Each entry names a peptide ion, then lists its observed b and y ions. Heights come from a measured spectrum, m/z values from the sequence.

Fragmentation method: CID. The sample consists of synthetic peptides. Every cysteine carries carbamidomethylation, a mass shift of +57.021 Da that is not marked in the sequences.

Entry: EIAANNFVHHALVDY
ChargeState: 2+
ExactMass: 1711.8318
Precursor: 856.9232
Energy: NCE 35
productMz: [297.108,396.177,567.278,580.298,602.797,659.339,664.823,700.341,708.873,717.357,735.860,760.362,766.386,792.402,953.484,996.490,1100.552,1133.549,1204.586,1214.595,1317.670,1328.638,1399.675,1470.712]
i: [20,20,30,30,240,569,20,300,809,70,180,20,999,30,60,50,50,50,70,50,80,60,30,30]
ann: ["y_2","y_3","b_10^2","y_5","b_11^2","b_12^2","y_11^2","y_12^2","b_13^2","y_6","y_13^2","b_7","b_14^2","y_14^2","y_8","b_9","y_9","b_10","b_11","y_10","b_12","y_11","y_12","y_13"]

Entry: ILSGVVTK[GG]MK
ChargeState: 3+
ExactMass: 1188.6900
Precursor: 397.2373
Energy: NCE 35
productMz: [147.113,227.175,260.649,278.153,311.173,314.207,360.707,371.229,410.241,438.752,456.779,470.297,482.268,520.291,522.299,538.810,569.366,621.339,720.407]
i: [30,180,30,140,260,10,140,20,30,30,50,210,999,100,40,819,90,260,40]
ann: ["y_1","b_2","y_3^2","y_2","y_4^2","b_3","y_5^2","b_4","y_6^2","y_7^2","b_8^2","b_5","y_8^2","y_3","b_9^2","y_9^2","b_6","y_4","y_5"]

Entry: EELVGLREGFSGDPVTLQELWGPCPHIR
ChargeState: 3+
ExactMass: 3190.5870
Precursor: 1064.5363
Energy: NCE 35
productMz: [372.177,390.203,511.753,522.315,568.295,682.345,695.336,696.846,743.862,753.388,779.398,793.396,797.452,803.912,836.420,843.920,900.462,901.972,926.494,959.486,964.492,983.516,987.996,1022.499,1029.013,1031.512,1085.555,1130.584,1133.557,1135.583,1178.595,1198.079,1207.105,1217.616,1255.632,1264.625,1274.638,1276.129,1332.671,1335.647,1361.182,1389.664,1392.684,1410.716,1452.703,1486.717,1505.768,1509.245,1585.786,1606.816,1686.833,1799.917,1802.937]
i: [10,20,30,140,30,30,20,20,10,40,460,40,40,80,999,40,60,450,40,20,60,20,20,519,80,50,60,60,40,160,130,20,150,40,20,140,20,20,10,10,60,390,150,30,70,10,30,20,110,40,20,40,10]
ann: ["b_3","y_6^2","y_8^2","y_4","y_9^2","y_5","b_13^2","y_11^2","b_14^2","y_12^2","y_6","b_15^2","b_7","y_13^2","y_7","b_16^2","b_17^2","y_15^2","b_8","y_16^2","b_18^2","b_9","y_17^2","y_8","b_19^2","y_18^2","b_20^2","b_10","y_20^2","y_9","b_21^2","y_21^2","b_22^2","b_11","b_23^2","y_10","b_12","y_22^2","y_23^2","b_24^2","y_24^2","b_13","y_11","y_25^2","b_26^2","b_14","y_12","b_27^2","b_15","y_13","b_16","b_17","y_15"]

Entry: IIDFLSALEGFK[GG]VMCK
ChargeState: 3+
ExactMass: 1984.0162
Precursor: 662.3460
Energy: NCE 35
productMz: [227.175,307.143,342.202,438.184,489.271,492.244,537.252,556.765,602.355,613.307,648.826,692.342,748.884,760.424,779.390,822.418,873.508,879.931,936.473,983.480,1112.523]
i: [70,20,60,30,40,20,40,20,40,40,30,170,90,10,30,90,10,999,180,40,10]
ann: ["b_2","y_2","b_3","y_3","b_4","y_7^2","y_4","y_8^2","b_5","y_9^2","y_10^2","y_11^2","y_12^2","b_7","y_5","y_13^2","b_8","y_14^2","y_15^2","y_7","y_8"]

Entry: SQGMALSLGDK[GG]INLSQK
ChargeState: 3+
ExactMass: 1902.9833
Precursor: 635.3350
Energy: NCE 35
productMz: [216.098,273.119,362.203,404.160,472.780,475.197,530.293,558.804,588.281,589.330,601.795,615.346,658.337,702.414,715.404,750.923,771.901,788.397,815.417,816.443,845.419,1116.601]
i: [90,30,30,10,30,30,20,180,20,70,20,50,60,30,110,210,10,20,10,120,999,10]
ann: ["b_2","b_3","y_3","b_4","y_7^2","b_5","y_8^2","y_9^2","b_6","y_5","b_11^2","y_10^2","b_12^2","y_6","y_12^2","y_13^2","b_14^2","b_8","b_15^2","y_14^2","b_9","y_9"]

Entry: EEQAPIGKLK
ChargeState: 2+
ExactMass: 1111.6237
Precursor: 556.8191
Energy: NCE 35
productMz: [260.197,387.151,427.777,445.313,458.188,483.766,492.298,655.450,726.487,854.546,966.525]
i: [87,87,130,174,87,87,130,999,391,174,130]
ann: ["y_2","b_3","y_8^2","y_4","b_4","b_9^2","y_9^2","y_6","y_7","y_8","b_9"]

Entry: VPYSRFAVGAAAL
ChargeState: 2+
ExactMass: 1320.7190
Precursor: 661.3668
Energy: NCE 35
productMz: [203.139,274.176,345.213,360.192,402.235,411.219,447.224,460.753,489.264,501.303,524.782,560.301,563.306,572.340,595.819,603.325,611.833,719.409,750.393,821.430,875.510,920.499,962.542,977.520,1048.557,1119.595,1125.605,1190.632]
i: [20,50,20,20,120,30,20,10,20,170,170,500,30,40,999,310,230,20,50,400,30,549,60,80,240,160,90,20]
ann: ["y_2","y_3","y_4","b_3","y_5","b_7^2","b_4","b_8^2","b_9^2","y_6","b_10^2","b_11^2","y_11^2","y_7","b_12^2","b_5","y_12^2","y_8","b_6","b_7","y_9","b_8","y_10","b_9","b_10","b_11","y_11","b_12"]

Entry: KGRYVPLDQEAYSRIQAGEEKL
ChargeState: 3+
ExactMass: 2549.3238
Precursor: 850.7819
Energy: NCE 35
productMz: [260.197,342.225,389.239,465.264,529.293,565.812,575.304,593.814,604.357,629.333,646.341,647.344,682.862,701.409,710.865,747.383,754.381,774.399,811.413,814.493,832.431,887.483,888.973,929.520,953.003,973.995,988.521,1017.032,1023.529,1043.584,1057.579,1081.553,1105.060,1130.616,1146.074,1186.621,1210.122,1211.622,1257.659,1293.680,1364.717]
i: [20,10,40,30,20,20,50,60,60,80,70,40,40,10,40,20,20,180,230,60,170,20,60,320,360,20,240,60,10,30,10,749,100,40,999,50,70,30,20,30,30]
ann: ["y_2","b_3","y_3","b_8^2","b_9^2","y_10^2","y_5","b_10^2","b_5","b_11^2","y_6","y_11^2","y_12^2","b_6","b_12^2","y_13^2","b_13^2","y_7","y_14^2","b_7","b_14^2","y_8","b_15^2","b_8","b_16^2","y_17^2","b_17^2","b_18^2","y_18^2","y_9","b_9","b_19^2","y_19^2","y_10","b_20^2","b_10","b_21^2","y_21^2","b_11","y_11","y_12"]

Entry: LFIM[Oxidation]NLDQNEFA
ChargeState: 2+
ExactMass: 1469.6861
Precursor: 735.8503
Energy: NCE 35
productMz: [237.123,261.160,374.244,480.209,521.279,608.267,635.322,723.294,748.406,836.378,863.433,950.421,991.492,1097.457,1105.535,1234.577]
i: [222,44,133,222,155,178,244,711,378,111,200,89,266,222,155,999]
ann: ["y_2","b_2","b_3","y_4","b_4","y_5","b_5","y_6","b_6","y_7","b_7","y_8","b_8","y_9","b_9","b_10"]

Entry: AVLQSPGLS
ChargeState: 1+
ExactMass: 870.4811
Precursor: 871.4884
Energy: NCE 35
productMz: [373.208,412.255,460.240,499.287,588.299,596.340,653.362,701.383,766.446]
i: [350,20,250,410,120,40,60,150,999]
ann: ["y_4","b_4","y_5","b_5","y_6","b_6","b_7","y_7","b_8"]

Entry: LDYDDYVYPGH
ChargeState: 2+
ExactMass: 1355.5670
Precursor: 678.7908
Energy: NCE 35
productMz: [213.098,229.118,310.151,392.182,425.690,473.214,483.204,507.209,564.735,572.283,622.235,735.346,785.299,850.373,884.367,965.400,1047.431,1128.463,1144.483,1243.490]
i: [30,40,430,40,20,999,20,130,120,350,260,240,270,230,599,150,420,220,10,30]
ann: ["y_2","b_2","y_3","b_3","y_7^2","y_4","y_8^2","b_4","y_9^2","y_5","b_5","y_6","b_6","y_7","b_7","y_8","b_8","y_9","b_9","y_10"]

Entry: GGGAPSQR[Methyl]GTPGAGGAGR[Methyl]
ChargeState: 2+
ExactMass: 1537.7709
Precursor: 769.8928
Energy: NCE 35
productMz: [243.109,246.156,317.193,340.162,374.215,379.201,391.699,427.194,431.236,490.749,492.770,502.273,519.260,555.252,556.800,559.295,583.289,600.316,611.800,647.318,648.842,656.347,675.829,684.361,712.871,725.369,741.382,757.395,782.390,814.417,883.438,980.491,984.533,1037.512,1108.549,1165.571,1222.592,1293.629,1350.651,1367.714]
i: [20,20,20,70,50,20,10,180,120,30,50,70,20,130,100,120,120,30,130,60,130,999,80,120,220,300,649,180,50,949,539,50,10,80,200,110,120,80,340,100]
ann: ["b_4","y_2","y_3","b_5","y_4","y_9^2","b_9^2","b_6","y_5","b_11^2","y_11^2","y_6","b_12^2","b_7","y_12^2","y_7","b_14^2","y_13^2","b_15^2","b_16^2","y_14^2","y_8","b_17^2","y_15^2","y_16^2","b_8","y_17^2","y_9","b_9","y_10","b_10","b_11","y_11","b_12","b_13","b_14","b_15","b_16","b_17","y_15"]

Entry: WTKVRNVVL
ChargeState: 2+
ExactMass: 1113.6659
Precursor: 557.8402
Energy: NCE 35
productMz: [231.170,288.134,393.224,414.277,416.229,442.759,444.282,464.801,492.293,515.298,600.383,671.399,699.451,785.442,827.546,884.510,928.594,983.578]
i: [60,130,20,250,40,270,250,100,999,60,130,30,250,20,240,140,50,30]
ann: ["y_2","b_2","b_6^2","y_7^2","b_3","b_7^2","y_4","y_8^2","b_8^2","b_4","y_5","b_5","y_6","b_6","y_7","b_7","y_8","b_8"]